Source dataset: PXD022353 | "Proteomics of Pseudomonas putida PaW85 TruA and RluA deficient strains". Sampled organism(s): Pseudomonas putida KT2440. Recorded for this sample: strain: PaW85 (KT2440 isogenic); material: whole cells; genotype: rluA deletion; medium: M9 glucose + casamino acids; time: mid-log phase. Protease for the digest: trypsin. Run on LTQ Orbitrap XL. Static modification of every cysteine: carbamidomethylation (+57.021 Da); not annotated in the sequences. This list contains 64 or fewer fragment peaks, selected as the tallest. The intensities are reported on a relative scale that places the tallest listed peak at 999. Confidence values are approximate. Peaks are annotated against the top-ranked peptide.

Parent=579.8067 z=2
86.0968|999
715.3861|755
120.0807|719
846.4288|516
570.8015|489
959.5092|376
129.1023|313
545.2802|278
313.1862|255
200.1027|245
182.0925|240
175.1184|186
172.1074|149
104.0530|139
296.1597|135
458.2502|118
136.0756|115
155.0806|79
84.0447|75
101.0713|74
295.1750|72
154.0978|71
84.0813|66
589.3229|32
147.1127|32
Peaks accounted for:
84.0447 immonium Q-NH3
86.0968 immonium L/I
101.0713 a1
104.0530 immonium M
172.1074 a2
175.1184 y1
182.0925 b2-H2O
200.1027 b2
295.1750 b3-H2O
296.1597 b3-NH3
313.1862 b3
458.2502 y3
545.2802 y4
570.8015 parent-H2O++
715.3861 y6
846.4288 y7
959.5092 y8
ID: QALMGLSPWR
Probability correct: 99%
Mods: none
Error: -2.3 ppm
Matched intensity: 78%
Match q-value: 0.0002
From protein: tRNA U34 carboxymethyltransferase (cmoB, Q88MX8)
Location: 78-87
Protein's organism: Pseudomonas putida
Precursor neutral mass: 1157.599 Da